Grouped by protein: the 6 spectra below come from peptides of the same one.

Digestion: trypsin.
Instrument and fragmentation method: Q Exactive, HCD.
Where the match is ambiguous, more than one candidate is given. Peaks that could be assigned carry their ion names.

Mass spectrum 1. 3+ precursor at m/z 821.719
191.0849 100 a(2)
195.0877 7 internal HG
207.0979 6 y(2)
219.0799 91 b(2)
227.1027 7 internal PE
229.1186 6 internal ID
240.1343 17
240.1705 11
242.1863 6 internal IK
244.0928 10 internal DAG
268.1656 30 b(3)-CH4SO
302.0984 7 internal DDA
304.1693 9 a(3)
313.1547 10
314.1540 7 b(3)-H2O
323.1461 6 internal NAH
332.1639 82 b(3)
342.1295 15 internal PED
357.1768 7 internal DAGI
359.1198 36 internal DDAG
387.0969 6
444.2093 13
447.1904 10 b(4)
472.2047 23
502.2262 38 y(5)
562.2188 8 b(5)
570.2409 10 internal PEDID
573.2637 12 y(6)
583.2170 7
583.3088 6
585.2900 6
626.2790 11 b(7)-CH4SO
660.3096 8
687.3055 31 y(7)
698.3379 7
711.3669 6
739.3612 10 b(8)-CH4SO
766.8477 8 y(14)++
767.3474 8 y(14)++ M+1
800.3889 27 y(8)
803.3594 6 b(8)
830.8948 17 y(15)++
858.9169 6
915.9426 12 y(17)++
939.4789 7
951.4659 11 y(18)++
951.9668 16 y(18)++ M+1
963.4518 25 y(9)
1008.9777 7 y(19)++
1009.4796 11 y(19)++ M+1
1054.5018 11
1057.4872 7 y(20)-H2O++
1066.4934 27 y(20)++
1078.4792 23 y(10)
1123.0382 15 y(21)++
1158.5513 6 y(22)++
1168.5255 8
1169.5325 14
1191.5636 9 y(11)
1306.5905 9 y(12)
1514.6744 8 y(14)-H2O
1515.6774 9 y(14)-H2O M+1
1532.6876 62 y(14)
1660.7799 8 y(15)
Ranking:
#1 M(ox)AIDDAGIKPEDIDYINAHGTST, 0.99

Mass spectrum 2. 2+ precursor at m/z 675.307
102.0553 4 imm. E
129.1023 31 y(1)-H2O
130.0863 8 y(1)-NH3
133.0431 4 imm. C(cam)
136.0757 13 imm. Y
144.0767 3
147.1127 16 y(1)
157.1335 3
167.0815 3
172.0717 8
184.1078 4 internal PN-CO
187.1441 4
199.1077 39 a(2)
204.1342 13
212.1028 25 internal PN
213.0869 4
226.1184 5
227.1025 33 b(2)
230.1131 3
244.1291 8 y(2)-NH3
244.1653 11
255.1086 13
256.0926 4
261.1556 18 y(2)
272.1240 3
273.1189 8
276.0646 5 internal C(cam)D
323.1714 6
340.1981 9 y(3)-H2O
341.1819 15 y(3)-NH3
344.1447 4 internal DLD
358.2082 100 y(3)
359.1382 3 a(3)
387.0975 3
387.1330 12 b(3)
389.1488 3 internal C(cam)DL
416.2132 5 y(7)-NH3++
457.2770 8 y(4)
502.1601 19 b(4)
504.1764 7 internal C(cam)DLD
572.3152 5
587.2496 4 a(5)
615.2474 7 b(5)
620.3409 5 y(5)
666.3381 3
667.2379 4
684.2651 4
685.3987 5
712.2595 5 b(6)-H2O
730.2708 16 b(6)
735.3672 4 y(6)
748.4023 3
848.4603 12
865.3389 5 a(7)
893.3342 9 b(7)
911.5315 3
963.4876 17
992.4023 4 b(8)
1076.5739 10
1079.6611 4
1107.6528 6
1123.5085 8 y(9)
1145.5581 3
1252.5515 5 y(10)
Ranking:
#1 PEC(cam)DLDYVPNK, 0.99

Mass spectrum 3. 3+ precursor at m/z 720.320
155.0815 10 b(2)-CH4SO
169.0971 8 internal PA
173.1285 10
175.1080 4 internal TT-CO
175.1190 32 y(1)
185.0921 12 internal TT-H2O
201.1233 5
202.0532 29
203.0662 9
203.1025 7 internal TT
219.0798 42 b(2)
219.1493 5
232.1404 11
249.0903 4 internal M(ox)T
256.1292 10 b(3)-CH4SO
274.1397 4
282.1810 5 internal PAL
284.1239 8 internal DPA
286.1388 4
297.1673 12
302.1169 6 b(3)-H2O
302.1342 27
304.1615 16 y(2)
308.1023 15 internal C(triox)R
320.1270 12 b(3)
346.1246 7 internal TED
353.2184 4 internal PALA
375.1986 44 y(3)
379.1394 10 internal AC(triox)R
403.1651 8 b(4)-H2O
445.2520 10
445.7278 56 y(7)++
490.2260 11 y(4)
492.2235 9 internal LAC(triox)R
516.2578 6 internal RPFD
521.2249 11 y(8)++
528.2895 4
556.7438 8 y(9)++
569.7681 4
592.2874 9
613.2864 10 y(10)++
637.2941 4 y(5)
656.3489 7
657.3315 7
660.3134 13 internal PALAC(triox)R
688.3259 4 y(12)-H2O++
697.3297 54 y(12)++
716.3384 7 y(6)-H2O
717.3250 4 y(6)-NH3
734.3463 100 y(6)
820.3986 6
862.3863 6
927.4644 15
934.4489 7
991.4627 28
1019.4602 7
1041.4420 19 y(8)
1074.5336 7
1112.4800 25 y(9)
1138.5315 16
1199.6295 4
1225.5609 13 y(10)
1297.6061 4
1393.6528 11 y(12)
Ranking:
#1 AM(ox)TTTEDPALAC(triox)RPFDAER, 0.90

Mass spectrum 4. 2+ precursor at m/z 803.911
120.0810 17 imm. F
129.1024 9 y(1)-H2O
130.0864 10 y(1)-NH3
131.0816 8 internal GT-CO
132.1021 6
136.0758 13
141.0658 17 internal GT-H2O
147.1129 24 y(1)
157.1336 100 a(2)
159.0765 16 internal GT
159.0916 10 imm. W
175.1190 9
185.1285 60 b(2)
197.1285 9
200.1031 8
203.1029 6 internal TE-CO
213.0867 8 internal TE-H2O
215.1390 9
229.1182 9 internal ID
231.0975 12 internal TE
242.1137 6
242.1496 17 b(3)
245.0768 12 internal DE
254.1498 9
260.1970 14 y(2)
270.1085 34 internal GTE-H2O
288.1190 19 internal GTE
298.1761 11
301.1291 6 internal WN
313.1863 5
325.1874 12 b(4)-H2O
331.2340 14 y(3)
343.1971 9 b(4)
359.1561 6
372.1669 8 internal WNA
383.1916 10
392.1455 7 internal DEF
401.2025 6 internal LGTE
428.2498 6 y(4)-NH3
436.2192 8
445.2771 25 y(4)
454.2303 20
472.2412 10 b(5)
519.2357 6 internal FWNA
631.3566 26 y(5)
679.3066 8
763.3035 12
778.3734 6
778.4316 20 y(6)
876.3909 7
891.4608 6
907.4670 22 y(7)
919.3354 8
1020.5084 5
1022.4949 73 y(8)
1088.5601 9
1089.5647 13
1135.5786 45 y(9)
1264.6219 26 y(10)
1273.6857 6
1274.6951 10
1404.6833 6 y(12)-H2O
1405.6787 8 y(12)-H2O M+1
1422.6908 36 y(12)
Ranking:
#1 ALGTEIDEFWNAIK, 0.99

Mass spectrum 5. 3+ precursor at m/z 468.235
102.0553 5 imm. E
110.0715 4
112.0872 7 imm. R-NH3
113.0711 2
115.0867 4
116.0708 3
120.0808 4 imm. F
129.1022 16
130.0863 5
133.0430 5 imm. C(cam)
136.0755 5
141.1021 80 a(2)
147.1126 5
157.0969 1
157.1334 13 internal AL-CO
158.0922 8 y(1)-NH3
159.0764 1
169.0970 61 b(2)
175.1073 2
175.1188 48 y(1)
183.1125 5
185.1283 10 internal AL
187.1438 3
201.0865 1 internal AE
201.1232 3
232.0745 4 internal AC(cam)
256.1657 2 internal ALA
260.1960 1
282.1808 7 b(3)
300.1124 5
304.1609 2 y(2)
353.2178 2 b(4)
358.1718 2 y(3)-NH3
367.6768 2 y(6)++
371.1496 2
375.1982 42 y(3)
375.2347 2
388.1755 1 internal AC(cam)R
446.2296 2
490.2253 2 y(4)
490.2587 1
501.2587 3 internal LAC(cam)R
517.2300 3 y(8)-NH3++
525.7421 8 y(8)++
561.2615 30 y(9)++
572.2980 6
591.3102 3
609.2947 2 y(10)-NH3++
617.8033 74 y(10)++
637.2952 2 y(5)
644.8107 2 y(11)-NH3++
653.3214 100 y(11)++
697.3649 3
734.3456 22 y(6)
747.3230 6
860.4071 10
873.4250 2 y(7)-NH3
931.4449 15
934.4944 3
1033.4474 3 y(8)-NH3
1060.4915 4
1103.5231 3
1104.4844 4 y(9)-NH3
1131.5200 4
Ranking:
#1 PALAC(cam)RPFDAER, 0.99

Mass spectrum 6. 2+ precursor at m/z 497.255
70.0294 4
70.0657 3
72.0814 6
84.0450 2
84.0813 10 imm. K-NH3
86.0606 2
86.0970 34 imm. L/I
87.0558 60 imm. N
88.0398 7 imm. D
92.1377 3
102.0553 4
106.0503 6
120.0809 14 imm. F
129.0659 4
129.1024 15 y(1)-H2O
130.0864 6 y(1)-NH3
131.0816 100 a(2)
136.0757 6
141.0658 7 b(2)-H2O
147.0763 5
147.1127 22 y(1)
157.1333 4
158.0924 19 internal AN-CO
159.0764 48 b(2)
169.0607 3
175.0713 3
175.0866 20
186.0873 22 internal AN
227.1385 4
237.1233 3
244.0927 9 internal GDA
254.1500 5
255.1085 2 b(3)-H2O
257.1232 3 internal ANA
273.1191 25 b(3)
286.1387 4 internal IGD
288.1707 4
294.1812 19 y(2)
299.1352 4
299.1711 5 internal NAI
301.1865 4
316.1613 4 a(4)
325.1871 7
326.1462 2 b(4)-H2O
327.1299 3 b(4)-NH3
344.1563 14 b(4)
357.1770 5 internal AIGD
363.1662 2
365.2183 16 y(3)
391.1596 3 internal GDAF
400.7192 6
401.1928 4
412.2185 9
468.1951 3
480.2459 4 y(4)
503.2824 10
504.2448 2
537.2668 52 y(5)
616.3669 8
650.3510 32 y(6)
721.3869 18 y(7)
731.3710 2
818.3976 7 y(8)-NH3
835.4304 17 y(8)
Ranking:
#1 SANAIGDAFK, 0.99

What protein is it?
3-oxoacyl-[acyl-carrier-protein] synthase 2 (Cthe_0932, A3DDY7, Acetivibrio thermocellus).

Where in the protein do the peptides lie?
ALGTEIDEFWNAIK (15-28), SANAIGDAFK (166-175), AMTTTEDPALACRPFDAER (207-225), PALACRPFDAER (214-225), MAIDDAGIKPEDIDYINAHGTST (284-306), PECDLDYVPNK (372-382).

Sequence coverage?
77/411 residues (19%).